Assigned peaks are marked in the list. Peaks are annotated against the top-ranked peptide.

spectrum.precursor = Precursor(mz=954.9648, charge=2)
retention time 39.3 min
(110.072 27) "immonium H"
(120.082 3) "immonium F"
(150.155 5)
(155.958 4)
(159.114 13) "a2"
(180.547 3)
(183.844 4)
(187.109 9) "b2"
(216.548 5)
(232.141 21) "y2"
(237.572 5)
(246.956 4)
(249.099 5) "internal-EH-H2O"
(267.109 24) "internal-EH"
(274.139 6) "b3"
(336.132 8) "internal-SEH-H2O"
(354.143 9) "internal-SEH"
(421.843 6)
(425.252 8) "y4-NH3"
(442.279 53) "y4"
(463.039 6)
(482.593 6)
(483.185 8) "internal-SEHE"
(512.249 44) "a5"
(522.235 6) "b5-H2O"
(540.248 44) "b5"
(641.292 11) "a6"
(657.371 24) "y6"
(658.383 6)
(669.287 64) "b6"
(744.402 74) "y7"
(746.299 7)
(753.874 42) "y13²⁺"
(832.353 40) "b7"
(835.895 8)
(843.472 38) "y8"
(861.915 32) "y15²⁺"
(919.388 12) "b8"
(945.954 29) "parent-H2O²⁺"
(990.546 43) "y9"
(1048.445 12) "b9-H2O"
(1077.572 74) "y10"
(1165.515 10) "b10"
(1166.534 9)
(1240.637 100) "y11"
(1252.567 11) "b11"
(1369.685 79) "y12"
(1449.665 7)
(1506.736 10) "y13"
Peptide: SVSEHEYSFVSSQPLGR (99%)
Modifications: none
Calculated mass: 1907.9014 Da
Bond coverage: 12 of 16
Source protein: Deoxyribonuclease-1-like 2 (DNASE1L2, Q92874)
Protein's organism: Homo sapiens
Neutral mass: 1907.915 Da

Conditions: Organism of origin: Homo sapiens. Fragmentation technique: HCD.